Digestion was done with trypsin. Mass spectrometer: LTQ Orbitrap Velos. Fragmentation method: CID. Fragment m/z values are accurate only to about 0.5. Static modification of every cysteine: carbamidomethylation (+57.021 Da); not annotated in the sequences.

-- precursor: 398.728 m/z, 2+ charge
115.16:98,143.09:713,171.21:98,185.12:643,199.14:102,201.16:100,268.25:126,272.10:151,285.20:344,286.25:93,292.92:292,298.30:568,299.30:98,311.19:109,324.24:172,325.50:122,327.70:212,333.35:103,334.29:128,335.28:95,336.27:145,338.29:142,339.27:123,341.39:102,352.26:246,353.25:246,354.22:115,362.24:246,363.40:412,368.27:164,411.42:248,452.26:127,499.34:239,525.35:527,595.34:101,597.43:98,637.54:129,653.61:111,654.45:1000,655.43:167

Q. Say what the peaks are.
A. {"185.12": "y1", "298.30": "y2", "411.42": "y3", "525.35": "y4", "654.45": "y5", "327.70": "y5++", "363.40": "y6++", "143.09": "b2", "272.10": "b3", "499.34": "b5", "368.27": "b4-H2O", "595.34": "b6-NH3", "115.16": "a2", "655.43": "y5 isotope"}

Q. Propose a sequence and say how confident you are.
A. AAENLLR(+10.01)
How sure: fairly high, 90%
Next best: none found

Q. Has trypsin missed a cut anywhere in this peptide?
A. No missed cleavages.